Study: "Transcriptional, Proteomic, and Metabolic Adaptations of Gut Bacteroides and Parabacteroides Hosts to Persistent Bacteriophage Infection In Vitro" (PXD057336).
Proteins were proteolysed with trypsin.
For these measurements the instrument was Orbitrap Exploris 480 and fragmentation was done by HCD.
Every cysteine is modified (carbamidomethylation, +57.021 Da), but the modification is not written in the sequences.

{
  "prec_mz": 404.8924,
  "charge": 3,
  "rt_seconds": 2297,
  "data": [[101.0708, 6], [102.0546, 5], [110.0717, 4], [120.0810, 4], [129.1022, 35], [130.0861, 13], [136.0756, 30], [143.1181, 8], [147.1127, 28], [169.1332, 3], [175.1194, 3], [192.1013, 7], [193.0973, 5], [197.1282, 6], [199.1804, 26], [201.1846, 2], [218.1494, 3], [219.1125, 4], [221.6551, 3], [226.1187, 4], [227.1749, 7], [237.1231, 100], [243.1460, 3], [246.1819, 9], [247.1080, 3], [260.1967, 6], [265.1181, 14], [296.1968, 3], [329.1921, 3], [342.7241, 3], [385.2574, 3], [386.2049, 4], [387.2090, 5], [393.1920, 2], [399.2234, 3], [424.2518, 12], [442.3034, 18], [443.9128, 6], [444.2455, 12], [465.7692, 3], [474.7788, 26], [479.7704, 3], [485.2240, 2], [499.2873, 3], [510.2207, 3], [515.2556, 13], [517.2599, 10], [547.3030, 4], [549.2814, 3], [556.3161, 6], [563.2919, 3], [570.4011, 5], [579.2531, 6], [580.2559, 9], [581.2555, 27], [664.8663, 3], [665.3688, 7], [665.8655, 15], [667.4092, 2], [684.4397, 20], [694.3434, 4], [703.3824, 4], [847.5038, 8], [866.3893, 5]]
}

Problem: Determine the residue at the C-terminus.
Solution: Lysine, K.

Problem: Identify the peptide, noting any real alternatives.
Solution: TYTYNKPVVK [firm, 99%]

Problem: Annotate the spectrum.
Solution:
147.1127,y1
246.1819,y2
442.3034,y4
221.6551,y4²⁺
570.4011,y5
684.4397,y6
342.7241,y6²⁺
847.5038,y7
424.2518,y7²⁺
474.7788,y8²⁺
556.3161,y9²⁺
265.1181,b2
129.1022,y1-H2O
130.0861,y1-NH3
667.4092,y6-NH3
465.7692,y8-H2O²⁺
547.3030,y9-H2O²⁺
247.1080,b2-H2O
237.1231,a2
169.1332,int PV-CO
197.1282,int PV
243.1460,int NK
296.1968,int PVV
136.0756,Y immonium